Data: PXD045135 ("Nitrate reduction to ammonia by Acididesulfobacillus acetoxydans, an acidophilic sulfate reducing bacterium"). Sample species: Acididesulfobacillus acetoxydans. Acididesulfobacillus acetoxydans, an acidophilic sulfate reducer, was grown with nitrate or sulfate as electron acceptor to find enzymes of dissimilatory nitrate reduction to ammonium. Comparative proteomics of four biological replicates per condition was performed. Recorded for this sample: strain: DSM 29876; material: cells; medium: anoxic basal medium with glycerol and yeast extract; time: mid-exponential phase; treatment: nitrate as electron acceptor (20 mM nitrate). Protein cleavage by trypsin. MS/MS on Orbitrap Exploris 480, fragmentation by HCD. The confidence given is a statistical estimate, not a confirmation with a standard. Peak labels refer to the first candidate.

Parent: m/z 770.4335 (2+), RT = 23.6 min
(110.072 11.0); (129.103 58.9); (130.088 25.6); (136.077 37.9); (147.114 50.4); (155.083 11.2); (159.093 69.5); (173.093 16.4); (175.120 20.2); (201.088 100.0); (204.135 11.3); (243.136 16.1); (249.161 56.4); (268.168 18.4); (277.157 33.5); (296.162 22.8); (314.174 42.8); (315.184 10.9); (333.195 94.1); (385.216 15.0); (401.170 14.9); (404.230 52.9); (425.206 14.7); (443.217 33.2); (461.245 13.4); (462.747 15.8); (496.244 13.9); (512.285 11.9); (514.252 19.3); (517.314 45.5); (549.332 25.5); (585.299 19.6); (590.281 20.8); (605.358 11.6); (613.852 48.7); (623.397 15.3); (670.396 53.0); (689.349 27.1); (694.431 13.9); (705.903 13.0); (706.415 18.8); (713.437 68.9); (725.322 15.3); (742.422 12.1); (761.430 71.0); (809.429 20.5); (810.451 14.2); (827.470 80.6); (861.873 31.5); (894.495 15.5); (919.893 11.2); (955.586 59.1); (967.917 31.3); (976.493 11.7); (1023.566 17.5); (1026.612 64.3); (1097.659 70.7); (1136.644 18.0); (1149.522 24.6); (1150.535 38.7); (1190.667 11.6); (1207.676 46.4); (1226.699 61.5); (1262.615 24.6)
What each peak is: 147.11 is y1 +K; 333.20 is y2 +W; 404.23 is y3 +A; 517.31 is y4 +L; 713.44 is y6 +PV; 827.47 is y7 +N; 955.59 is y8 +K; 1026.61 is y9 +A; 1097.66 is y10 +A; 549.33 is y10++; 1226.70 is y11 +E; 613.85 is y11++; 670.40 is y12++ +I; 705.90 is y13++ +A; 201.09 is b2 +EA; 314.17 is b3 +I; 443.22 is b4 +E; 514.25 is b5 +A; 585.30 is b6 +A; 462.75 is b9++ +KNP; 1023.57 is b10 +V; 512.29 is b10++; 1136.64 is b11 +L; 1207.68 is b12 +A; 129.10 is y1-H2O; 130.09 is y1-NH3; 315.18 is y2-H2O; 810.45 is y7-NH3; 296.16 is b3-H2O; 425.21 is b4-H2O; 496.24 is b5-H2O; 809.43 is b8-H2O; 1190.67 is b12-NH3; 173.09 is a2; 761.43 is prec-H2O++; 243.14 is internal IE; 159.09 is Imm-W
Top hit: EAIEAAKNPVLAWK (99%)
Mods: none; Error: +4.4 ppm; Cleavages seen: 13 of 13; From protein: nitrate reductase (quinone) (DEACI_1355, A0A8S0WF62); Protein positions: 127-140; Species: Acididesulfobacillus acetoxydans; Precursor neutral mass: 1538.852 Da